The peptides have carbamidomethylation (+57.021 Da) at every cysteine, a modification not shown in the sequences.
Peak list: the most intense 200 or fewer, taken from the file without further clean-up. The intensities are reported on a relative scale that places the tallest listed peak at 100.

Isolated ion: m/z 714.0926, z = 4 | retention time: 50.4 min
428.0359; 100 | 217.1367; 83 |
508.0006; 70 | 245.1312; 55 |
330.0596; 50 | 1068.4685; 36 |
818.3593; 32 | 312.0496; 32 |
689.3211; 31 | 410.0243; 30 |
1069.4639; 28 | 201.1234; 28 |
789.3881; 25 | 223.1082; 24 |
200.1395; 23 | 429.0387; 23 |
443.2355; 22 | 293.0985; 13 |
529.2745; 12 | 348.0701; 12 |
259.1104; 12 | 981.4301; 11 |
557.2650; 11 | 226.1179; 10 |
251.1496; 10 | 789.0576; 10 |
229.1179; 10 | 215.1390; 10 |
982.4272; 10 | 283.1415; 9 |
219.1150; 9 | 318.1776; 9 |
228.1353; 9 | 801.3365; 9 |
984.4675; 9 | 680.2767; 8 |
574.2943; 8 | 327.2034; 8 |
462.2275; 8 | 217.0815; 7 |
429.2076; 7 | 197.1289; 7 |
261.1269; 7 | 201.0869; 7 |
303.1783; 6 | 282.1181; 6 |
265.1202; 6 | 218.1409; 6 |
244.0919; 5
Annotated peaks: 217.1367 a2, 245.1312 b2, 1068.4685 y9, 818.3593 y7, 689.3211 y6, 1069.4639 y9 isotope, 981.4301 y8, 557.2650 y5-NH3, 982.4272 y8 isotope, 318.1776 y3, 801.3365 y7-NH3, 574.2943 b5, 327.2034 int KPT, 429.2076 y4-NH3, 218.1409 a2 isotope
Proposed peptide: MILTDGKPTVDDDTGLISYEDQQGNK (strong)
Calculated monoisotopic mass: 2852.3386 Da
Precursor mass error: +0.9 ppm
Matched intensity: 35%
Bonds covered: 7 of 25
Observed mass: 2852.341 Da
Order not fixed by the main ion series: M1-I2, L3-D5, G6-I17, D21-Q23, G24-K26

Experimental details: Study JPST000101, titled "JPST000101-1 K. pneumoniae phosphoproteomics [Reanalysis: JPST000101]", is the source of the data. Sample organism: Klebsiella pneumoniae. Phosphoproteomics of bacteria using a phosphopeptide enrichment protocol designed to identify over 1000 phosphopeptides from a single bacterial sample, used to define serine/threonine phosphorylation motifs. Conditions of this sample: extract: phosphopeptide enrichment. Peptides were generated by digestion with trypsin. The peptides were measured on TripleTOF 5600.